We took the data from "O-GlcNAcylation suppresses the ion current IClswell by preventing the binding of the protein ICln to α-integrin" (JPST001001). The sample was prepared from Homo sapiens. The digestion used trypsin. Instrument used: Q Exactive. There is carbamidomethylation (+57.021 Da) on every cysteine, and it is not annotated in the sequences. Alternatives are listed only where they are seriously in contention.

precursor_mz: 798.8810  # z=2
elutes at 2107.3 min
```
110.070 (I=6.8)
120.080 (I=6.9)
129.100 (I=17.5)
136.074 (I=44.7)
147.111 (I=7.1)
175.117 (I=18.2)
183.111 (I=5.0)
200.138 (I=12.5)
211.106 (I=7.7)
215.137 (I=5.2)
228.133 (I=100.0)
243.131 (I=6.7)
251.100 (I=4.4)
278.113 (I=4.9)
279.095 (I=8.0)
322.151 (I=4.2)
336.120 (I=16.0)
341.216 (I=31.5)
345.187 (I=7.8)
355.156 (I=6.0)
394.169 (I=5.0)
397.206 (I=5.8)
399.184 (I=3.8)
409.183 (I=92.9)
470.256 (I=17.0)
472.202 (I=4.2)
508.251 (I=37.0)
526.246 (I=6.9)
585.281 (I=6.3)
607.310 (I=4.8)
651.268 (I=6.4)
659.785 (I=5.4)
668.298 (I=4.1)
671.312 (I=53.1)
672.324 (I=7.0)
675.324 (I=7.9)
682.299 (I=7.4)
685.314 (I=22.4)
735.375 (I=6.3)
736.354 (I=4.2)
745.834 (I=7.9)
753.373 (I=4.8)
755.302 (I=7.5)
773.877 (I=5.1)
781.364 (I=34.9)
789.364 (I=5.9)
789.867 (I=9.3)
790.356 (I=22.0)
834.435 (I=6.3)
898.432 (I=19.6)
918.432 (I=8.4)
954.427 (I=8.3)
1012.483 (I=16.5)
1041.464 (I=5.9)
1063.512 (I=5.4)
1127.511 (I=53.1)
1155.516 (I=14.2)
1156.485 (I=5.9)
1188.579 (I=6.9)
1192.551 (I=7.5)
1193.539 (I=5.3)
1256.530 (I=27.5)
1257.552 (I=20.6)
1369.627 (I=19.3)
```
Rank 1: INLEDNVQYVSM[+15.9949]R [high, 99%]
Mods: oxidation on M12
Molecular formula: C67H109N19O24S
Calculated mass: 1595.7614 Da
Share of listed intensity explained: 75%
Bond coverage: 10 of 12
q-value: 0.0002
Taxon: Homo sapiens
Ions assigned:
- y1, 175.117
- y2, 322.151
- y3, 409.183
- y4, 508.251
- y5, 671.312
- y7, 898.432
- y8, 1012.483
- y9, 1127.511
- y10, 1256.530
- y11, 1369.627
- y11++, 685.314
- b2, 228.133
- b3, 341.216
- b4, 470.256
- b5, 585.281
- b10, 1188.579
- y3-CH4SO, 345.187
- y5-CH4SO, 607.310
- y6-CH4SO, 735.375
- y7-CH4SO, 834.435
- y9-CH4SO, 1063.512
- y10-CH4SO, 1192.551
- b2-NH3, 211.106
- b6-NH3, 682.299
- b7-NH3, 781.364
- a2, 200.138
- p-H2O++, 789.867
- p-NH3++, 790.356
- internal-LE-CO, 215.137
- internal-LE, 243.131
- internal-NLED, 472.202
- Y immonium, 136.074